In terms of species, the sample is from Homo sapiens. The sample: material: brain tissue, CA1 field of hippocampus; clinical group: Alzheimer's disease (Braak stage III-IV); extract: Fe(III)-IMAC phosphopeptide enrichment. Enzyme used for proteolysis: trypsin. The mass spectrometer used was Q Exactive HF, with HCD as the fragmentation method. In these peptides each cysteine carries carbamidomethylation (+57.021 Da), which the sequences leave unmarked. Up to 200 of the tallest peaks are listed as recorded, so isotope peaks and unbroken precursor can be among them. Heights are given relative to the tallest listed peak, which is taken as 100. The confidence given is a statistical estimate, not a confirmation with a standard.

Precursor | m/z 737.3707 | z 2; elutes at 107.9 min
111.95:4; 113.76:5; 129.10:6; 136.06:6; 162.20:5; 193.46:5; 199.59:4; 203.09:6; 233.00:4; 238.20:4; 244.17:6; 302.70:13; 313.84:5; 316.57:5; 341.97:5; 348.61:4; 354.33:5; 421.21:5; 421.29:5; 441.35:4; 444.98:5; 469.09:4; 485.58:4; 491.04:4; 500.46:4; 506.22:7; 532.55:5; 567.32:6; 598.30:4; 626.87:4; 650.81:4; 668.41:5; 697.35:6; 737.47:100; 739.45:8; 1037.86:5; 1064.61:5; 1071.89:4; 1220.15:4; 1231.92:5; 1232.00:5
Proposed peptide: ELS[+79.9663]PDIAHLASLK, probability 90%
Modified residues: phosphorylation on S3
Calculated monoisotopic mass: 1472.7276 Da
Error: -0.5 ppm
Explained intensity: 10%
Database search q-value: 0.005
Protein: Leucine-rich repeat-containing protein 47 (LRRC47, Q8N1G4)
Position in protein: 193-205
Taxon: Homo sapiens
Precursor neutral mass: 1472.727 Da
Order taken from the database: E1-S3, P4-I6, H8-K13
Matched peaks: 129.10 y1-H2O, 567.32 y11-H3PO4²⁺, 668.41 y6, 739.45 y7, 1064.61 y10